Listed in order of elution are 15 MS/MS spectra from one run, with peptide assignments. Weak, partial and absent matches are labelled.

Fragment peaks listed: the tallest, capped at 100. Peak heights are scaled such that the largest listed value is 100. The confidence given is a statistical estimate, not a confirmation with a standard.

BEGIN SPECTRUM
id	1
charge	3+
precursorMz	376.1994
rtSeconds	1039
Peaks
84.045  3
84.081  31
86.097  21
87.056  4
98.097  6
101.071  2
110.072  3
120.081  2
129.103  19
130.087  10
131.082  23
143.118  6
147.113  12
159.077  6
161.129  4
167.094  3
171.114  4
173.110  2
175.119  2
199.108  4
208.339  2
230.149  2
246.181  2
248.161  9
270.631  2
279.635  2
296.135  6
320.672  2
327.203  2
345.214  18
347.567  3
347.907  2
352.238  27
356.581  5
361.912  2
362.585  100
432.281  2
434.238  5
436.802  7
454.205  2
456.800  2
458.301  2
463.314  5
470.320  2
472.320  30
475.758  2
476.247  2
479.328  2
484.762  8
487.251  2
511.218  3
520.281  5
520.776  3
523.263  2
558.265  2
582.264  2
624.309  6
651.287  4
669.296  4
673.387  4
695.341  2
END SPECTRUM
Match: SAEKHASATPK
Posterior probability: 0.60
Could also be: SAEKHASAPTK [0.10]
The order of two neighbouring residues is in doubt.
Annotated peaks (top candidate):
imm K-NH3: 84.081
a2: 131.082
y1-H2O: 129.103
y3: 345.214
y1: 147.113
y1-NH3: 130.087
y9^2: 484.762
b2: 159.077
b6: 624.309
internal HAS: 296.135
y10^2: 520.281
imm E-H2O: 84.045
imm H: 110.072
y9-H2O^2: 475.758
y3^2: 173.110
y3-H2O: 327.203
y9-NH3^2: 476.247

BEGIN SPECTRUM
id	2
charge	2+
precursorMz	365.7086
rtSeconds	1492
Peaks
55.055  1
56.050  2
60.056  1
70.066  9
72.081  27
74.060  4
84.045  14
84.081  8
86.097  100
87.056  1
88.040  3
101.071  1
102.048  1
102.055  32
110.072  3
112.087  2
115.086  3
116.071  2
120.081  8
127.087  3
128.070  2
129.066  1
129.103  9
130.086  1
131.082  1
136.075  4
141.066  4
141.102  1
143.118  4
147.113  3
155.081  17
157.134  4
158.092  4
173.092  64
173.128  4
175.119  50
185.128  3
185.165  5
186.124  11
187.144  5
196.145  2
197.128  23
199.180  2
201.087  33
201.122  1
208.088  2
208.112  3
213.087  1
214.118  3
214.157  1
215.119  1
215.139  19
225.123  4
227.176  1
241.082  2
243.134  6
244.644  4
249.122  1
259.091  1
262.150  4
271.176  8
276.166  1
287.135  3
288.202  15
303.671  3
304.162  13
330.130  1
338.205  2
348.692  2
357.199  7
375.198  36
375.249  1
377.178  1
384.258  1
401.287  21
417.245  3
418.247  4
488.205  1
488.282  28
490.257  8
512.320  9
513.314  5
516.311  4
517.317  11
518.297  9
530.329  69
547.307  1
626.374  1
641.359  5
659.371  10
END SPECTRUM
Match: no confident match

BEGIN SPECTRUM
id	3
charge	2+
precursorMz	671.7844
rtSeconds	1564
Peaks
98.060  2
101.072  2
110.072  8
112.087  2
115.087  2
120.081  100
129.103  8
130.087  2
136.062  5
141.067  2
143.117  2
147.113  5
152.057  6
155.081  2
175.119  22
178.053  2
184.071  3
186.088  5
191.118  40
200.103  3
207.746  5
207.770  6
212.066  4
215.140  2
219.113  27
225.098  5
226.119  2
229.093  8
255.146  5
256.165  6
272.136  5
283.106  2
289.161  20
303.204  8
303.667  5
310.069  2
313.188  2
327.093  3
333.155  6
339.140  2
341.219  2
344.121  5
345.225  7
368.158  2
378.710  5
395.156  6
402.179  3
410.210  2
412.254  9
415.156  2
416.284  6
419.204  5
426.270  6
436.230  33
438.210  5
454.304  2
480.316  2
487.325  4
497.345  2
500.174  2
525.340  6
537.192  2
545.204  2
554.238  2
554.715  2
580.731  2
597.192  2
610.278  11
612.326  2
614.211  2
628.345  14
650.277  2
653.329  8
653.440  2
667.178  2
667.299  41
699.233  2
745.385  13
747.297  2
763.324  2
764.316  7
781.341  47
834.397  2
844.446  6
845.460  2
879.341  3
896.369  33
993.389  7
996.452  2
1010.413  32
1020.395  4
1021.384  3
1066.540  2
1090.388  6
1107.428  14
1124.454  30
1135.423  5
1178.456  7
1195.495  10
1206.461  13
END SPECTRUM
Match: no confident match

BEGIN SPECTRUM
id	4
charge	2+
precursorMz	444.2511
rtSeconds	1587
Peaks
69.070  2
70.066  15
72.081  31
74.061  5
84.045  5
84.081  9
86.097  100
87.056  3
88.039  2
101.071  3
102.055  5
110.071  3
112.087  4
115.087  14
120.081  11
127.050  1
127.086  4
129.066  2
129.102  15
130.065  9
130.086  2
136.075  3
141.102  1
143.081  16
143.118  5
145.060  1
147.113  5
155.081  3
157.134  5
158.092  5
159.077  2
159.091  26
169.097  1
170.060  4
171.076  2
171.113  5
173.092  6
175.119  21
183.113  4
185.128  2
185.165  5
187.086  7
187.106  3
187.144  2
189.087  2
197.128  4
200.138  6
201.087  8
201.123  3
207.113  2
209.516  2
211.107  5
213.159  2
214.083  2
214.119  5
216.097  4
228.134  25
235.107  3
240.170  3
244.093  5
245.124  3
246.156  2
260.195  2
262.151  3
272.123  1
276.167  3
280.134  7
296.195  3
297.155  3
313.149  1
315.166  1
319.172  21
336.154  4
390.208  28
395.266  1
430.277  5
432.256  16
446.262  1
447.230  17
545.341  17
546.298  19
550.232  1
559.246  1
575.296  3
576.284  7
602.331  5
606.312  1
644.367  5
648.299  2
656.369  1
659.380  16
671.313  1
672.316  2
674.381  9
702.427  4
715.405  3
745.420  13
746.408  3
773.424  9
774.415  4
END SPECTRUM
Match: AAAELGISR
Posterior probability: 0.90
Formula: C37H66N12O13
Annotated peaks:
imm L/I: 86.097
y1: 175.119
y5: 545.341
b2: 143.081
y4: 432.256
a2: 115.087
y7: 745.420
y6: 674.381
imm E: 102.055
imm E-H2O: 84.045
y1-NH3: 158.092
b3: 214.119
imm R-NH3: 112.087
y2: 262.151
y2-NH3: 245.124
internal AAE: 272.123
y6-H2O: 656.369
Another precursor seems to contribute: INIVGNTR [z=2] - b2 228.134, y2 276.167, y3 390.208, y4 447.230, y5 546.298, y6 659.380, y7 773.424

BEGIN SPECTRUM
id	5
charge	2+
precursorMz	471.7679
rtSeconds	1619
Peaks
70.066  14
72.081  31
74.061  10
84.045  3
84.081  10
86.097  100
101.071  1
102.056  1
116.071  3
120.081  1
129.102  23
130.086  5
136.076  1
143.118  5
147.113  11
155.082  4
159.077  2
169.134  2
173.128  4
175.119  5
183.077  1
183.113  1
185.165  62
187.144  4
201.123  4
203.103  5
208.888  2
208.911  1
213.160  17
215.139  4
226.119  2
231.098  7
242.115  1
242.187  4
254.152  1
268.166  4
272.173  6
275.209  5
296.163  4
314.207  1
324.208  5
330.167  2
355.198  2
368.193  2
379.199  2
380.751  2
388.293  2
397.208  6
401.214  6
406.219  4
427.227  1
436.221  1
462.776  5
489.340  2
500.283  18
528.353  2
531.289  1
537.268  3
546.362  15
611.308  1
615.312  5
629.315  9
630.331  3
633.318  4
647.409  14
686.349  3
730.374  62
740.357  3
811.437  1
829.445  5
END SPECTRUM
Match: unknown

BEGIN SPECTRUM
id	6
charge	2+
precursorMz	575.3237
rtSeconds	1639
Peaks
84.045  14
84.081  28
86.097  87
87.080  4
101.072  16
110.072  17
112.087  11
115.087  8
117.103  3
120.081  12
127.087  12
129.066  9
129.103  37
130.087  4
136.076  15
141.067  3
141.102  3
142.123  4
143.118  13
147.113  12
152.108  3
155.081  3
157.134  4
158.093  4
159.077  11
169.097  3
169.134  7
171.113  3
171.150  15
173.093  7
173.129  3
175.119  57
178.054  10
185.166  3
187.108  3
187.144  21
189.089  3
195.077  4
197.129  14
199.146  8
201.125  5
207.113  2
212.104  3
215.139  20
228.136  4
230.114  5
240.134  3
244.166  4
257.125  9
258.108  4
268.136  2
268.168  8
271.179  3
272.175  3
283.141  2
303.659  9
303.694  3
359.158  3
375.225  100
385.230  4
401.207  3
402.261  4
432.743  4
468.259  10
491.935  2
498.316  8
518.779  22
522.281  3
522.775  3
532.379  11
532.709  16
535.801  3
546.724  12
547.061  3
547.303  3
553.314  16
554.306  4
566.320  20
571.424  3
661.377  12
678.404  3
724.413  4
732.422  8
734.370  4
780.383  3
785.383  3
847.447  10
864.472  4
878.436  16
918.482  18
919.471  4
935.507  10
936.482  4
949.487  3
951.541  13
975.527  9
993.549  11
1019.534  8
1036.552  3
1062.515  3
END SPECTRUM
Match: no reliable match

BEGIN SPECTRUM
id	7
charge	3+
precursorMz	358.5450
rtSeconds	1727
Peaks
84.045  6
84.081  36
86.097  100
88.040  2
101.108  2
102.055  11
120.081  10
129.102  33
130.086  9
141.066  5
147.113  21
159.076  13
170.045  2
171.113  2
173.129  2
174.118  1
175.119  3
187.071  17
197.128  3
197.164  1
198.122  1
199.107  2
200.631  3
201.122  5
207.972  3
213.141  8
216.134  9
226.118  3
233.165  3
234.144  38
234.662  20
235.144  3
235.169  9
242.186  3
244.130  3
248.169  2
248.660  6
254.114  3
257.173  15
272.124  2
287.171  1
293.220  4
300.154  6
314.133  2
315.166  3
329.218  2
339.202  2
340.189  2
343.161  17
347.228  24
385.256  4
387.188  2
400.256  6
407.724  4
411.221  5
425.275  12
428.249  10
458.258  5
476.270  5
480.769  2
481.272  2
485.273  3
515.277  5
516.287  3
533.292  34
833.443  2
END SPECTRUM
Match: DLAKIADVTK
Posterior probability: 0.60
Annotated peaks:
imm L/I: 86.097
imm K-NH3: 84.081
y5: 533.292
y1-H2O: 129.102
y3: 347.228
y1: 147.113
b4: 428.249
y1-NH3: 130.086
b3: 300.154
a4: 400.256
a2: 201.122
y5-H2O: 515.277
b4-NH3: 411.221
y3-H2O: 329.218
internal ADVT: 387.188
imm K: 101.108
a1: 88.040
y3^2: 174.118

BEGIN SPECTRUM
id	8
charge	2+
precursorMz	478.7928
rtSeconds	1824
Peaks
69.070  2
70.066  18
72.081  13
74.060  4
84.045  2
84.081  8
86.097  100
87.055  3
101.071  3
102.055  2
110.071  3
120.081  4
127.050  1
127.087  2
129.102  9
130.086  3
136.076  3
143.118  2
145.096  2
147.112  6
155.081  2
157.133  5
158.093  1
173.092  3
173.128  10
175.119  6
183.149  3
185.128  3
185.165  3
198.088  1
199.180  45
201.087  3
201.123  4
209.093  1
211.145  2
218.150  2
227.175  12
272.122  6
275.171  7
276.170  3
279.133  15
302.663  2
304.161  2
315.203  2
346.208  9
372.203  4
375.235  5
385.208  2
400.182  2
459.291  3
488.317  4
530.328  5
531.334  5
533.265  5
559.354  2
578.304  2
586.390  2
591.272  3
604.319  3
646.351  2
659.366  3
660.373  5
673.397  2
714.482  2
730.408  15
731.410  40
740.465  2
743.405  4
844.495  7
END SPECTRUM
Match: LIAELLER
Posterior probability: 0.65
Annotated peaks:
imm L/I: 86.097
a2: 199.180
y6: 730.408
b2: 227.175
y1: 175.119
y4: 530.328
internal IA-CO: 157.133
y5: 659.366
internal IA: 185.128
internal AE: 201.087
internal AE-CO: 173.092
imm E-H2O: 84.045
y2: 304.161
imm E: 102.055
y1-NH3: 158.093

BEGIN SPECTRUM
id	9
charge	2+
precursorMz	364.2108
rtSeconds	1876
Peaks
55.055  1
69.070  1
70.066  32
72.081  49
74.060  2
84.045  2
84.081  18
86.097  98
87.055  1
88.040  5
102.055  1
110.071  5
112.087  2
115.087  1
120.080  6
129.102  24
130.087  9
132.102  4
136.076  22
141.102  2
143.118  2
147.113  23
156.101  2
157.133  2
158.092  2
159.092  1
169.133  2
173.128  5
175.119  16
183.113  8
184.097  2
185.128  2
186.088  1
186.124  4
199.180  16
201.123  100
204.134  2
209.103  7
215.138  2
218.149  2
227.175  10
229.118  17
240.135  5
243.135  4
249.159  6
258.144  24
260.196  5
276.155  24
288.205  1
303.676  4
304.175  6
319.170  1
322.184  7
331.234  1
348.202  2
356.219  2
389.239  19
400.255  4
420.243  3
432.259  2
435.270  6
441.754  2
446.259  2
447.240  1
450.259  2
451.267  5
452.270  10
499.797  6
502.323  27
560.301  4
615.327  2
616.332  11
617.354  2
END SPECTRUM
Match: no confident match

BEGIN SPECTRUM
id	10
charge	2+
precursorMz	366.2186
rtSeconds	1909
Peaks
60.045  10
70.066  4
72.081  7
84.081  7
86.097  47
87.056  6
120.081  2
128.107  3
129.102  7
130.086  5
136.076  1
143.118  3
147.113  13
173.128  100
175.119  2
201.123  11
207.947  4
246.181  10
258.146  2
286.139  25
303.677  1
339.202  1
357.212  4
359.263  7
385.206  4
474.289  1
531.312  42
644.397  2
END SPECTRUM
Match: SLGDLVK
Posterior probability: 0.45
Could also be: SIGDLVK [0.45]
Leucine and isoleucine cannot be told apart here.
Annotated peaks (top candidate):
a2: 173.128
imm L/I: 86.097
y5: 531.312
internal LGD: 286.139
y1: 147.113
b2: 201.123
a1: 60.045
y2: 246.181
y1-H2O: 129.102
imm K-NH3: 84.081
y3: 359.263
imm V: 72.081
y1-NH3: 130.086
internal GDLV: 385.206
precursor-H2O^2: 357.212
b3: 258.146
y6: 644.397
y4: 474.289

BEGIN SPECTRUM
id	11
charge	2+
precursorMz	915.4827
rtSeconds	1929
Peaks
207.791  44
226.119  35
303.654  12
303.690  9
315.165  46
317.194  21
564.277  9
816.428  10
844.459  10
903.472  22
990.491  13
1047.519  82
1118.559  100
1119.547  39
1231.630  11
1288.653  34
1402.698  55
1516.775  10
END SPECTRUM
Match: unassigned

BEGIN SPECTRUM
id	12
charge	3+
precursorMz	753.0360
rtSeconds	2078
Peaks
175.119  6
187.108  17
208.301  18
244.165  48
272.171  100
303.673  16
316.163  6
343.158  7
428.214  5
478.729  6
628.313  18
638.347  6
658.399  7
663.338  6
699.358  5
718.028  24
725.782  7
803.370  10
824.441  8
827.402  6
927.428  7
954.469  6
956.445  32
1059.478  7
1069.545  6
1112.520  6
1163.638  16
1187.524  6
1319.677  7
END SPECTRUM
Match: unassigned

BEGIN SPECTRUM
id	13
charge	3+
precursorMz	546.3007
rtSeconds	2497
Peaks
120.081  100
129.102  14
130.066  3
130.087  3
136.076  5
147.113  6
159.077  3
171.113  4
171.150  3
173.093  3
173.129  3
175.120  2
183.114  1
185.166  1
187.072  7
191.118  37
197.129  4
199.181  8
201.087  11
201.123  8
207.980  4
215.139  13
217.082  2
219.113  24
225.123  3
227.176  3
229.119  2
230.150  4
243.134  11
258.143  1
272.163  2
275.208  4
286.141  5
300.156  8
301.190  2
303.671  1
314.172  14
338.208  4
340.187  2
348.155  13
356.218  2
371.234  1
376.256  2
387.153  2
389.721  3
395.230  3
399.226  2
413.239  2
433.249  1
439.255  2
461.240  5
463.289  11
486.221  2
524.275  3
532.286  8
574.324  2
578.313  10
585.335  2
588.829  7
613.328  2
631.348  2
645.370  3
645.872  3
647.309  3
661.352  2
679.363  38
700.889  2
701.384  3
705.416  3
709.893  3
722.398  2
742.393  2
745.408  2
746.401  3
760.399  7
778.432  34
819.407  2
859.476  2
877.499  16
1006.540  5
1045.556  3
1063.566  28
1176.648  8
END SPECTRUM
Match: none found

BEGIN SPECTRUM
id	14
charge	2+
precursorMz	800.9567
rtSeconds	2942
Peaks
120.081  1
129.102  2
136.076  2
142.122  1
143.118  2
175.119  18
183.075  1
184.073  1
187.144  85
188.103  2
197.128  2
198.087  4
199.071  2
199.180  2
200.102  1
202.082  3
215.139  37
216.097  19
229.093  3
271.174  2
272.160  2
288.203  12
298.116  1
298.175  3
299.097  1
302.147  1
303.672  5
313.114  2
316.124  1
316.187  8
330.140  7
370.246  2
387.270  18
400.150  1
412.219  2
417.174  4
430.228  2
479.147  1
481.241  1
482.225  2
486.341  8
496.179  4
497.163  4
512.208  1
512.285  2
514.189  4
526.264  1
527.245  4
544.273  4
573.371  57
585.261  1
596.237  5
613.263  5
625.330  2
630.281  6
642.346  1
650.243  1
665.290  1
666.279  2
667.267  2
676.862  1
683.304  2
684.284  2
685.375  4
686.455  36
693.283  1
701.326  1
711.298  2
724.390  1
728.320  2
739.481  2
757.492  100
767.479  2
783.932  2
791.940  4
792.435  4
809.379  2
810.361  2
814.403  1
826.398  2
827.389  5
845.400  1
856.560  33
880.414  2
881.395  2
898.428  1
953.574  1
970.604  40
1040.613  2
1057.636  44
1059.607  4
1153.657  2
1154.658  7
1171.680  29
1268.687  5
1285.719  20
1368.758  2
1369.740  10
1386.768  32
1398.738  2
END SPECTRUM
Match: no reliable match

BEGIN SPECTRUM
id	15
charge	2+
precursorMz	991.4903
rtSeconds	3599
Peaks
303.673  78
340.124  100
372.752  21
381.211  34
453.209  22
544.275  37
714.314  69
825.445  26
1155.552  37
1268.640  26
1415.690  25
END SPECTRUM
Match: no reliable match

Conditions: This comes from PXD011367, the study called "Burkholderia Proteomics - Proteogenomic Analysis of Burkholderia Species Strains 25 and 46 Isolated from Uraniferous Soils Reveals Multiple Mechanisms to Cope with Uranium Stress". Species sampled: Burkholderia sp. H5.7(2011). The sample: strain: SRS-46; genome: SAMN08567954; material: cells; treatment: uranyl nitrate; dose: 1000 µM uranium; time: 1 day; medium: 4 M medium with 0.04% yeast extract. Protease: trypsin. The data come from Q Exactive.